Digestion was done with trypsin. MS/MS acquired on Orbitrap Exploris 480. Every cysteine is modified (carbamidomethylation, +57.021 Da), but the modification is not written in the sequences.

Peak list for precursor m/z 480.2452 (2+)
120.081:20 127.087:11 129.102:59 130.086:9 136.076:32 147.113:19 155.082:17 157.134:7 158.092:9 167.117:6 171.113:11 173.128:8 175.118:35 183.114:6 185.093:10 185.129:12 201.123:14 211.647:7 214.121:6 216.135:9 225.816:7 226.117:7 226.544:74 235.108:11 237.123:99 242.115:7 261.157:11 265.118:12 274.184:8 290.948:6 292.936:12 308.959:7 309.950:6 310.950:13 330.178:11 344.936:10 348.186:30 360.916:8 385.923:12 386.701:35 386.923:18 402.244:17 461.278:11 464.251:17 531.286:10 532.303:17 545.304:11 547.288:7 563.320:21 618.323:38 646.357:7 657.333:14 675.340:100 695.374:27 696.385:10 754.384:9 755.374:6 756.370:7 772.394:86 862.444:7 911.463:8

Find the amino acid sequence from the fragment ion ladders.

Precursor (2+) at m/z 480.2452: neutral mass 958.476 Da.

With water plus a proton (19.018) as the starting point, the y ladder from the C-terminus reads:
y1 147.113: +128.095 = K
y2 261.157: +114.044 = N
y3 348.186: +87.029 = S
y4 461.278: +113.092 = L/I
y5 532.303: +71.025 = A
y6 695.374: +163.071 = Y
Delta (MH+ - last y): 264.11 = possibly T + Y (order not shown)

These steps get as far as <264.11>YALSNK, leaving the gaps open. Any L could be I.

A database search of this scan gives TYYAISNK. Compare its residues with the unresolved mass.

TY accounts for the 264.11 gap (calc. 264.111).
Total: 958.476 Da calculated, 958.476 Da from the precursor.

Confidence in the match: 0.99
Peak annotations:
* 129.102 = y1-18
* 130.086 = y1-17
* 136.076 = imm. Y
* 147.113 = y1
* 237.123 = a2
* 261.157 = y2
* 265.118 = b2
* 330.178 = y3-18
* 348.186 = y3
* 461.278 = y4
* 532.303 = y5
* 695.374 = y6
Another precursor seems to contribute: SKFTVTPGSEQVR [z=3] - y1 175.118, b2 216.135, y3 402.244, b4 464.251, y4 531.286, b5 563.320, y5 618.323, y6 675.340, y7 772.394